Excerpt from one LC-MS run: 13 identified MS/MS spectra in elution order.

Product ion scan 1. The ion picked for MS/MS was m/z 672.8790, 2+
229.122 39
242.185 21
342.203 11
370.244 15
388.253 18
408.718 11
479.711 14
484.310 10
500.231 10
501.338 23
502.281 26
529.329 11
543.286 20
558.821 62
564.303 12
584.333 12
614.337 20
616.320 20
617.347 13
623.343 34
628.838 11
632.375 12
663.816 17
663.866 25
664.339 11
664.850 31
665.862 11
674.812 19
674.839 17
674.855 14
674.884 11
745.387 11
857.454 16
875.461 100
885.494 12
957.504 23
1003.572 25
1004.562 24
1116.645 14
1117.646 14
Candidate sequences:
- VELKNEMIQLK - confident, 99%
Mods: none | Molecular formula: C59H105N15O18S
Assigned peaks: y_3 at 388.253 | y_4 at 501.338 | y_5 at 632.375 | y_7 at 875.461 | y_8 at 1003.572 | y_8++ at 502.281 | y_9 at 1116.645 | y_9++ at 558.821 | y_10++ at 623.343 | b_2 at 229.122 | b_3 at 342.203 | b_5 at 584.333 | b_8 at 957.504 | b_9++ at 543.286 | y_2-H2O at 242.185 | y_3-H2O at 370.244 | y_4-NH3 at 484.310 | y_7-H2O at 857.454 | y_10-H2O++ at 614.337 | parent-H2O++ at 663.866 | y_9 isotope at 1117.646

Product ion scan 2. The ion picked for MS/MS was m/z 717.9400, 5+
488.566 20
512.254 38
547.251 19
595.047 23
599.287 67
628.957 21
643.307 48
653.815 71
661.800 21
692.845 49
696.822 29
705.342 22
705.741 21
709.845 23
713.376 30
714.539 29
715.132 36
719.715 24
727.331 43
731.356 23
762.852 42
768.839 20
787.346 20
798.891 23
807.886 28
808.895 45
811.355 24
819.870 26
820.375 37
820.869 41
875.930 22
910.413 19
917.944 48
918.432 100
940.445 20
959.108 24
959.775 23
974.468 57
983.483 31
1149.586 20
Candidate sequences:
- DREITEGSIFHVETYGLNAM(+15.99)GSHANQLSAHER - probable, 90%
Mods: oxidation on M20 | Molecular formula: C151H233N47O53S
Assigned peaks: y_4 at 512.254 | y_5 at 599.287 | y_12++ at 653.815 | y_13++ at 727.331 | y_14++ at 762.852 | y_15++ at 819.870 | b_11++ at 643.307 | b_12++ at 692.845 | b_14++ at 807.886 | b_16++ at 917.944 | b_17++ at 974.468 | y_15-NH3++ at 811.355 | b_9-H2O at 983.483 | b_14-H2O++ at 798.891 | parent-NH3^5 at 714.539 | y_15++ isotope at 820.375

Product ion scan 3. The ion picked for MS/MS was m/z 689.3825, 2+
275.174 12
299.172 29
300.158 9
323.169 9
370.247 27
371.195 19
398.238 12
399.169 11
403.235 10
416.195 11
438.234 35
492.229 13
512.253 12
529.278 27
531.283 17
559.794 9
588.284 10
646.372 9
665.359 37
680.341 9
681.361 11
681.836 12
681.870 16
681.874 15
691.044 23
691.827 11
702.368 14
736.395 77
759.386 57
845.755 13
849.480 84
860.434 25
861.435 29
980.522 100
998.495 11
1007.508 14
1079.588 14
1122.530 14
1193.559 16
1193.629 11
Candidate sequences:
- LANVMIANIYQK - confident, 99%
Mods: none | Molecular formula: C62H104N16O17S
Assigned peaks: y_3 at 438.234 | y_5 at 665.359 | y_6 at 736.395 | y_7 at 849.480 | y_8 at 980.522 | y_9 at 1079.588 | y_10 at 1193.629 | b_3 at 299.172 | b_4 at 398.238 | b_5 at 529.278 | b_5-NH3 at 512.253 | ANVM internal at 416.195

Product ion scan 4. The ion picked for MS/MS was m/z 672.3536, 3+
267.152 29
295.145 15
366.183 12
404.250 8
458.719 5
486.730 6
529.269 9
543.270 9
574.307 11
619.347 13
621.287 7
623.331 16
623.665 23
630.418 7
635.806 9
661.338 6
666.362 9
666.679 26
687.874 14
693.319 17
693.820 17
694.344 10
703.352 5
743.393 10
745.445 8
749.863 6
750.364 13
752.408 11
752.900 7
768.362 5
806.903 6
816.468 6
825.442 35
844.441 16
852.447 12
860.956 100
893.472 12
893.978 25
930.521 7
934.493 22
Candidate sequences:
- FFAFQHHGINADIISVAK - confident, 99%
Mods: none | Molecular formula: C95H139N25O24
Assigned peaks: y_4 at 404.250 | y_6 at 630.418 | y_7 at 745.445 | y_8 at 816.468 | y_9 at 930.521 | y_12++ at 619.347 | y_13++ at 687.874 | y_15++ at 825.442 | y_16++ at 860.956 | y_16+++ at 574.307 | y_17++ at 934.493 | y_17+++ at 623.331 | b_2 at 295.145 | b_3 at 366.183 | b_8++ at 486.730 | b_9++ at 543.270 | b_11++ at 635.806 | b_12++ at 693.319 | b_13++ at 749.863 | y_14-NH3++ at 743.393 | y_16-NH3++ at 852.447 | a_2 at 267.152 | parent-H2O+++ at 666.362 | parent-NH3+++ at 666.679 | y_17+++ isotope at 623.665 | b_12++ isotope at 693.820

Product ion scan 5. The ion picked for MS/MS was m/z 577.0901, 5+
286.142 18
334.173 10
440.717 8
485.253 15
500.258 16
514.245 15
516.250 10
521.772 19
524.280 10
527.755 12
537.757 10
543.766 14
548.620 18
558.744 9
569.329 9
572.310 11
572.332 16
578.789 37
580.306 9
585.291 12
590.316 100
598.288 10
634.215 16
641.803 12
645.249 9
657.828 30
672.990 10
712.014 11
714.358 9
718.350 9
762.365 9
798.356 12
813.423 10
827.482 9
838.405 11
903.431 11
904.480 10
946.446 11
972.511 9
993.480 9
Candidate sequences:
- FLSHITYHSLDIDKEESYLSLNEK - probable, 90%
Mods: none | Molecular formula: C130H197N31O43
Assigned peaks: y_5 at 590.316 | b_4 at 485.253 | b_8++ at 500.258 | b_9++ at 543.766 | b_11++ at 657.828 | b_12++ at 714.358 | y_5-H2O at 572.310

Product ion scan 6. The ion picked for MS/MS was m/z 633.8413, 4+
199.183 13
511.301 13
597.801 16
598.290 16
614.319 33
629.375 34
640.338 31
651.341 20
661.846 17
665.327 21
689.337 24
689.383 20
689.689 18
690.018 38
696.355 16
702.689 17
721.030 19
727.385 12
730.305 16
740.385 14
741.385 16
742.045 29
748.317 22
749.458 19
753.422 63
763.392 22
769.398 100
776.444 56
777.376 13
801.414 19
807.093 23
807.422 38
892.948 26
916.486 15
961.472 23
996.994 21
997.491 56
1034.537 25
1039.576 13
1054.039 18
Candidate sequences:
- LLSLIAHYELGKDYYLENHLK - confident, 99%
Mods: none | Molecular formula: C119H182N28O33
Assigned peaks: y_4 at 511.301 | y_5 at 640.338 | y_6 at 753.422 | y_7 at 916.486 | y_9++ at 597.801 | y_10++ at 661.846 | y_14++ at 892.948 | y_15++ at 961.472 | y_16++ at 996.994 | y_17+++ at 702.689 | y_18+++ at 740.385 | y_19+++ at 769.398 | y_20+++ at 807.093 | a_2 at 199.183 | y_20+++ isotope at 807.422

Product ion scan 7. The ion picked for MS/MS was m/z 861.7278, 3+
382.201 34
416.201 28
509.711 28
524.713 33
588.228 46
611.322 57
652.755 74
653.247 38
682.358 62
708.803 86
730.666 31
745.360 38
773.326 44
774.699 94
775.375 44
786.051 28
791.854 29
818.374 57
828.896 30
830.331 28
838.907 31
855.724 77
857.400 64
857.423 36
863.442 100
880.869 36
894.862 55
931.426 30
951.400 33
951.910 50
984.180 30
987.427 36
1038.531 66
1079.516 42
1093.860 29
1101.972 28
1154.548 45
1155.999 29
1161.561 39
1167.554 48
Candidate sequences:
- MMSGHTTYHEQLENELASFVMK - probable, 90%
Mods: none | Molecular formula: C111H171N29O36S3
Assigned peaks: y_5 at 611.322 | y_6 at 682.358 | y_9 at 1038.531 | y_10 at 1167.554 | b_10++ at 588.228 | b_12++ at 708.803 | b_13++ at 773.326 | b_15++ at 894.862 | b_16++ at 951.400 | y_14-H2O++ at 828.896 | parent-H2O+++ at 855.724

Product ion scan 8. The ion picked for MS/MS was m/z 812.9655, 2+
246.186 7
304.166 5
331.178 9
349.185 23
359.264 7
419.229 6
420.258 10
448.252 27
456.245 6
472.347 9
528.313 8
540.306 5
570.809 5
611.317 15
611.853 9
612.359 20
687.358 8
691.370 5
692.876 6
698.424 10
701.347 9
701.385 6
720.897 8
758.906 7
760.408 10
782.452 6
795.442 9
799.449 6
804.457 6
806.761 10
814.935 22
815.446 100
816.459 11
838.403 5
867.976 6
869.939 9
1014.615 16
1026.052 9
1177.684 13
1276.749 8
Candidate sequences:
- GKYVYSDLNLLLVK - probable, 90%
Mods: none | Molecular formula: C77H125N17O21
Assigned peaks: y_3 at 359.264 | y_4 at 472.347 | y_9 at 1014.615 | y_10 at 1177.684 | y_11 at 1276.749 | b_3 at 349.185 | b_4 at 448.252 | b_5 at 611.317 | b_3-H2O at 331.178 | a_4 at 420.258 | parent-NH3++ at 804.457 | DLNL internal at 456.245

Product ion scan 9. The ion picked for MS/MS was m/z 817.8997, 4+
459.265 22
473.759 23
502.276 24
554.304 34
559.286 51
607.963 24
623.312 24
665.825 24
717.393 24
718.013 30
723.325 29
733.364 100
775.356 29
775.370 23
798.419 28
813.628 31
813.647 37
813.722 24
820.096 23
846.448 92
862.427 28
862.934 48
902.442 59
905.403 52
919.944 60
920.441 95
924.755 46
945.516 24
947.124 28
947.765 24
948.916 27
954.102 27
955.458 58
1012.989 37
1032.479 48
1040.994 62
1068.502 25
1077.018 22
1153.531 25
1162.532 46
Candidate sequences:
- IAHTFYLVGDAGNADEEQAQQTLELLHER - probable, 90%
Mods: none | Molecular formula: C142H218N40O49
Assigned peaks: y_4 at 554.304 | y_14++ at 862.427 | y_15++ at 919.944 | y_16++ at 955.458 | y_18++ at 1040.994 | y_19+++ at 718.013 | y_21++ at 1162.532 | y_21+++ at 775.356 | b_6 at 733.364 | b_7 at 846.448 | b_8 at 945.516 | b_10++ at 559.286 | b_12++ at 623.312 | y_18-NH3++ at 1032.479 | y_21-H2O++ at 1153.531 | parent-NH3++++ at 813.647 | y_14++ isotope at 862.934 | y_15++ isotope at 920.441

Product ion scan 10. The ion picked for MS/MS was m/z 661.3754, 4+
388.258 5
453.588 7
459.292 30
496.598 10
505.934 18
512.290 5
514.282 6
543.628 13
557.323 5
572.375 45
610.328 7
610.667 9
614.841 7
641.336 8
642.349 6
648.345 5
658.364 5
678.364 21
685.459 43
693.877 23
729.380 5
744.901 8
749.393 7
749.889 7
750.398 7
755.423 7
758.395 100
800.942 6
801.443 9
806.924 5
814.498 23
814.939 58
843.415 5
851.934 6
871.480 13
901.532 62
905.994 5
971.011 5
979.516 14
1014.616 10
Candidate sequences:
- KNQGLHPKPIDSAELLSEIIAQIK - confident, 99%
Mods: none | Molecular formula: C118H200N32O36
Assigned peaks: y_3 at 388.258 | y_4 at 459.292 | y_5 at 572.375 | y_6 at 685.459 | y_7 at 814.498 | y_8 at 901.532 | y_9 at 1014.616 | b_6 at 678.364 | b_10++ at 557.323 | b_11++ at 614.841 | b_13++ at 693.877 | b_14++ at 758.395 | b_14+++ at 505.934 | b_15++ at 814.939 | b_15+++ at 543.628 | b_16++ at 871.480 | b_17+++ at 610.328 | b_18++ at 979.516 | b_14-H2O++ at 749.393 | b_14-NH3++ at 749.889 | b_17-H2O++ at 905.994 | b_18-NH3++ at 971.011 | b_17+++ isotope at 610.667

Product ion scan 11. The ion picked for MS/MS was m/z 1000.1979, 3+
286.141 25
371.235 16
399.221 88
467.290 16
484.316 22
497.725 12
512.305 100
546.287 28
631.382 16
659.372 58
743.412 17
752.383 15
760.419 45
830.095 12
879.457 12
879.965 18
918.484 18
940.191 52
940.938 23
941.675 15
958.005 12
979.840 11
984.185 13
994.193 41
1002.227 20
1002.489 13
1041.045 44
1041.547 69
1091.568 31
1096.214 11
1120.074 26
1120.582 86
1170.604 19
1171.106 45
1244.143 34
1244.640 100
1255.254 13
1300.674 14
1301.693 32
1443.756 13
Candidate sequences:
- IGDIIFTGTPAGVGPVKPNDVLEGFLEDK - probable, 90%
Mods: none | Molecular formula: C137H216N32O43
Assigned peaks: y_13++ at 752.383 | y_20++ at 1041.045 | y_21++ at 1091.568 | y_22++ at 1120.074 | y_23++ at 1170.604 | y_24++ at 1244.143 | y_25++ at 1300.674 | b_3 at 286.141 | b_4 at 399.221 | b_5 at 512.305 | b_6 at 659.372 | b_7 at 760.419 | b_9 at 918.484 | a_6 at 631.382 | parent-H2O+++ at 994.193 | y_20++ isotope at 1041.547 | y_23++ isotope at 1171.106 | y_24++ isotope at 1244.640

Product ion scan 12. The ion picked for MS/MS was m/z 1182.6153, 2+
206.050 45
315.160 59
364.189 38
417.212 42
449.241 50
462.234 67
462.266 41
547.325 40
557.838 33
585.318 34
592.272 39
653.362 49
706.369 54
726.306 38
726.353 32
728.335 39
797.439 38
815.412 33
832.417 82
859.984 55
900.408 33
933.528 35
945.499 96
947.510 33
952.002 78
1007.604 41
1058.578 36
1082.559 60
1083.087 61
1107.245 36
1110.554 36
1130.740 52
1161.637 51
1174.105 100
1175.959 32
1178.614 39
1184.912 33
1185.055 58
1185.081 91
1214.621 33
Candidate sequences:
- SLNFIEQIIEEDVKSGLSNTK - probable, 90%
Mods: none | Molecular formula: C103H170N26O37
Assigned peaks: y_4 at 449.241 | y_7 at 706.369 | y_9 at 933.528 | y_17++ at 952.002 | y_19++ at 1082.559 | b_3 at 315.160 | b_4 at 462.234 | b_7 at 832.417 | b_8 at 945.499 | b_9 at 1058.578 | parent-NH3++ at 1174.105

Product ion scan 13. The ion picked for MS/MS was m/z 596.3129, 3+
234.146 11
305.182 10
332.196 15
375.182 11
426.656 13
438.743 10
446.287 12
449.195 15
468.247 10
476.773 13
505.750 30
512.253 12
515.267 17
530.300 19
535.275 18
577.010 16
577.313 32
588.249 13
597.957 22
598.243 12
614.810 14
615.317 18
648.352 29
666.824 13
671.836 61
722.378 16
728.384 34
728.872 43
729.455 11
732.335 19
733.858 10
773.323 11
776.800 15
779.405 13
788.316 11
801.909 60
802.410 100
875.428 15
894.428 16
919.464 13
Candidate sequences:
- AIFLNFGDKEALYASK - probable, 90%
Mods: none | Molecular formula: C84H127N19O24
Assigned peaks: y_2 at 234.146 | y_3 at 305.182 | y_4 at 468.247 | y_11++ at 614.810 | y_12++ at 671.836 | y_13++ at 728.384 | y_14++ at 801.909 | b_3 at 332.196 | y_11++ isotope at 615.317 | y_14++ isotope at 802.410

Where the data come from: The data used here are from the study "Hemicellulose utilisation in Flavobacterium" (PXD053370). Origin (species): Flavobacterium sp. F52. Sample conditions: strain: DSM2064 (UW101); material: whole cells; medium: minimal A medium with glucose. Enzyme used for proteolysis: trypsin. Acquisition was done on Orbitrap Fusion.